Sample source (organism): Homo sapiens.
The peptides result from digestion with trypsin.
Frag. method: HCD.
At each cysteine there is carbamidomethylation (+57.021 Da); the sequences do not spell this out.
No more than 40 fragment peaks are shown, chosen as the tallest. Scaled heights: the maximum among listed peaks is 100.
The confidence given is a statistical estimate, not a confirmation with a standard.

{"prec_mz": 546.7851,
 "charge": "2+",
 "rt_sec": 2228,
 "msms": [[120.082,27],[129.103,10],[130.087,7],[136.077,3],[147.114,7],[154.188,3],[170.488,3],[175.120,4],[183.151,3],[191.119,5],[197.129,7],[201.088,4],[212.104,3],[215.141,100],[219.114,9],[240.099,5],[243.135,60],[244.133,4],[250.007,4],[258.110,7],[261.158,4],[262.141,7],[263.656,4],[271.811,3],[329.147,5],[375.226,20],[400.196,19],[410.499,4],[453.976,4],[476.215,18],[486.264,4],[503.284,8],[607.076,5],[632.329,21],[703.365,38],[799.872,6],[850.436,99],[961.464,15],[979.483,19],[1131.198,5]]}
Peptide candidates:
* IEFAEQIN[+0.9840]K | firm, 99%
Chemical formula: C49H77N11O17
Calculated monoisotopic mass: 1091.5499 Da
Backbone bonds with an ion: 8 of 8
Protein match: Pinin (PNN, Q9H307)
Order not shown by the fragments: none
Peak identities: 215.141 (a(2)) | 850.436 (y(7)) | 243.135 (b(2)) | 703.365 (y(6)) | 120.082 (immonium F) | 632.329 (y(5)) | 375.226 (y(3)) | 979.483 (y(8)) | 476.215 (int(FAEQ)) | 961.464 (y(8)-H2O) | 129.103 (y(1)-H2O) | 219.114 (int(FA)) | 503.284 (y(4)) | 147.114 (y(1)) | 258.110 (int(EQ)) | 262.141 (y(2)) | 130.087 (y(1)-NH3) | 240.099 (int(EQ-H2O)) | 329.147 (int(AEQ)) | 191.119 (int(FA-CO)) | 486.264 (y(4)-NH3) | 201.088 (int(AE)) | 244.133 (y(2)-H2O)